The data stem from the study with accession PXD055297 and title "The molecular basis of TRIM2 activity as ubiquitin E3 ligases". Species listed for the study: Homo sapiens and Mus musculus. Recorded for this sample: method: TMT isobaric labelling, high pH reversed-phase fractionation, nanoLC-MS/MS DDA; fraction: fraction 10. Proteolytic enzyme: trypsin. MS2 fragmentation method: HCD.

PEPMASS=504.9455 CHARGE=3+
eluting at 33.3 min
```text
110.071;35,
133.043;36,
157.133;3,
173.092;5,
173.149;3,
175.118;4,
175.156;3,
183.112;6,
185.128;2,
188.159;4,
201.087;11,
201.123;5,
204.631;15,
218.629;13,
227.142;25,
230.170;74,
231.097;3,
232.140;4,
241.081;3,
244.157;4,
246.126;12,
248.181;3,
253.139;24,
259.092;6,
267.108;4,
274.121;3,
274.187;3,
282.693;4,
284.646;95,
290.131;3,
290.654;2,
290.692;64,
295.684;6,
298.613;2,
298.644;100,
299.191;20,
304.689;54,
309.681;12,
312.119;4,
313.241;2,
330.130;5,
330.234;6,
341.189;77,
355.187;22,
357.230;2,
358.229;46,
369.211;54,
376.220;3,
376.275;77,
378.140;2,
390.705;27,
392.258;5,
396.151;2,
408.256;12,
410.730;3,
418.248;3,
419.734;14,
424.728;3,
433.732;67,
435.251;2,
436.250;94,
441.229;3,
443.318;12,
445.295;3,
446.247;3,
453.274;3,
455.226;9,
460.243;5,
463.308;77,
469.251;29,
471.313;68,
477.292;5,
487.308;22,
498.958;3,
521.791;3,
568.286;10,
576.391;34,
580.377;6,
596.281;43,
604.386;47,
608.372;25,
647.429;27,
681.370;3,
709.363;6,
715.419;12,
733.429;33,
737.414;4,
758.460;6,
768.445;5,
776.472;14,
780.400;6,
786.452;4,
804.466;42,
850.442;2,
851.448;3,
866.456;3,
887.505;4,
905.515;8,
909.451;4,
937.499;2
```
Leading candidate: (+229.16)-S(-18.01)HC(+57.02)IAEVEK(+229.16)
Certainty: 90%
Other contenders: nothing close
Modifications: a TMT 6/10/11-plex tag on the N-terminus, dehydration on S1, carbamidomethylation on C3 and a TMT 6/10/11-plex tag on K9
Formula: C60[13C]8H111N15[15N]2O19S
Theoretical neutral mass: 1511.8172 Da
Precursor error: -1.7 ppm
Cleavages seen: 7 of 8
Protein match: Albumin (ALB, P02769)
Taxon: Bos taurus
Precursor neutral mass: 1511.815 Da
Peak assignments: y1 (376.275), y3 (604.386), y4 (733.429), y5 (804.466), b1 (299.191), b2 (436.250), b2++ (218.629), b3 (596.281), b3++ (298.644), b4 (709.363), b4++ (355.187), b5 (780.400), b5++ (390.705), b6 (909.451), b6++ (455.226), y2-H2O (487.308), y2-H2O++ (244.157), y4-H2O (715.419), y5-H2O (786.452), a2 (408.256), a3 (568.286), a4 (681.370), imm(H) (110.071), imm(C(cam)) (133.043), cleaved tag (230.170)